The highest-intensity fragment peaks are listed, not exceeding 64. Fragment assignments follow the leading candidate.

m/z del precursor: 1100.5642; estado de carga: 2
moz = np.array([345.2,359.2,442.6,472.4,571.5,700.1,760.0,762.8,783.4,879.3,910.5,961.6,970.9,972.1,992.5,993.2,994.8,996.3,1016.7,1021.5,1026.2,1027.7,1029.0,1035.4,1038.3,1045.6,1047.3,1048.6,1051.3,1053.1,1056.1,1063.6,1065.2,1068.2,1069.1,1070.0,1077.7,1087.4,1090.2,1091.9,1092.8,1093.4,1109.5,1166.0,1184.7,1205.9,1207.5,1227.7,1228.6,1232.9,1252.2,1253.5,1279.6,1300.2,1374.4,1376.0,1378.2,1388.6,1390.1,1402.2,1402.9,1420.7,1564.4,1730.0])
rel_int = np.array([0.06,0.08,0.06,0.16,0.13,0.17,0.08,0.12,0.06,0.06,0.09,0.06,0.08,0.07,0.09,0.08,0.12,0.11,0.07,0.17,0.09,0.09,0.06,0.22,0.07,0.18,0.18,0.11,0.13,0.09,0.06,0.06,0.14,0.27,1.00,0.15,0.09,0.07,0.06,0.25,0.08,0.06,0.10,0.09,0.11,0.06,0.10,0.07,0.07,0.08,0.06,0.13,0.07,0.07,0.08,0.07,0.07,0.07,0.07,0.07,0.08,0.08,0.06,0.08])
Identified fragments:
y4+	472.4
b3+ +[+229.1629]-EVL	571.5
b7+	1109.5
y3+ or b1+	359.2
y8+ or b6+	994.8
What it could be: {"[+229.1629]-EVLEM[+15.9949]FDPLFFDISPR": "90%"}
Modified residues: a TMT 6/10/11-plex tag on the N-terminus and oxidation on M5
Precursor mass error: +0.6 ppm
Matched intensity: 8%
Bond coverage: 3 of 15
From protein: Narbonolide/10-deoxymethynolide synthase PikA1 (PAPYR_8948, A0ABQ8U9J5)
Stretches of unproven order: E1-L3, E4-D7, P8-D12, I13-R16

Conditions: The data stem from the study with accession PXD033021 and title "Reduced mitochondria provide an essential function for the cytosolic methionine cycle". Source species: Paratrimastix pyriformis. Recorded for this sample: material: cells; tmt channels: differential centrifugation subcellular fractions (LOPIT). The proteins underwent trypsin digestion. Instrument = Orbitrap Fusion; fragmentation = CID. Expect fragment mass errors of up to 0.5 m/z.